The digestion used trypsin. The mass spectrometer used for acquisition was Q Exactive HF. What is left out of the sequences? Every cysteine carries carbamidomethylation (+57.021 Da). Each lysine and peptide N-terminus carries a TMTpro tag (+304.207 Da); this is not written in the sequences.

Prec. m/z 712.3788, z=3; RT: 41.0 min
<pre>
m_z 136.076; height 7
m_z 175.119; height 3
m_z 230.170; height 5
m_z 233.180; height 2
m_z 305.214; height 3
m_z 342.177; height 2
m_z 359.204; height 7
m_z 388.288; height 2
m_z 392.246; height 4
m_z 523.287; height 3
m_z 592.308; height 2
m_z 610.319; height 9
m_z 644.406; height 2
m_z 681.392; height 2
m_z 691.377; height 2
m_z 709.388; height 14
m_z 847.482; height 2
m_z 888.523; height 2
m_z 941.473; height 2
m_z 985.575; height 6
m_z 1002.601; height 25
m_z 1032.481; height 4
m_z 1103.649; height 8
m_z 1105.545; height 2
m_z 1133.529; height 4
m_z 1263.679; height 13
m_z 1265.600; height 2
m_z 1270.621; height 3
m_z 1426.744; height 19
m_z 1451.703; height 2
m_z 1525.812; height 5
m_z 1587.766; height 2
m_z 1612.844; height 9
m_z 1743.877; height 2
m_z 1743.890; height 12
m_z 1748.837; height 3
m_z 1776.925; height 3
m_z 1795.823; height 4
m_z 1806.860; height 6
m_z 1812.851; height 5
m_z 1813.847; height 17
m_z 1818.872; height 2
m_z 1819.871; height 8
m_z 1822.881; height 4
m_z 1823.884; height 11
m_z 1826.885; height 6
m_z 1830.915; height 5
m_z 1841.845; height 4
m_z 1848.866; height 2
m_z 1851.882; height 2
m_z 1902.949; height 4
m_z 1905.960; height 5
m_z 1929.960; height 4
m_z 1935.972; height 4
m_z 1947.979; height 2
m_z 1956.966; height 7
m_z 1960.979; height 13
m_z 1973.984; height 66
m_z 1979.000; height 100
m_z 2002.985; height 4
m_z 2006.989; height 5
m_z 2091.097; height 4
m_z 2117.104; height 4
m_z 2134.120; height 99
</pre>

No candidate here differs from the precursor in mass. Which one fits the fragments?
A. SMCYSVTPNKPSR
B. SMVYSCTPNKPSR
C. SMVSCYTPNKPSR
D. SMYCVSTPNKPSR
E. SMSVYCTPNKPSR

Chosen: E (SMSVYCTPNKPSR).

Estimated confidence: 0.99
Annotated peaks: [(175.119, "y1+"), (359.204, "y3+"), (1002.601, "y6+"), (1103.649, "y7+"), (1263.679, "y8+"), (1426.744, "y9+"), (1525.812, "y10+"), (1612.844, "y11+"), (1743.890, "y12+"), (392.246, "b1+"), (523.287, "b2+"), (610.319, "b3+"), (709.388, "b4+"), (1032.481, "b6+"), (1133.529, "b7+"), (1776.925, "b10+"), (342.177, "y3-NH3+"), (888.523, "y5-NH3+"), (985.575, "y6-NH3+"), (592.308, "b3-H2O+"), (691.377, "b4-H2O+"), (681.392, "a4+"), (644.406, "PNK internal"), (136.076, "immonium Y"), (305.214, "tag ion")]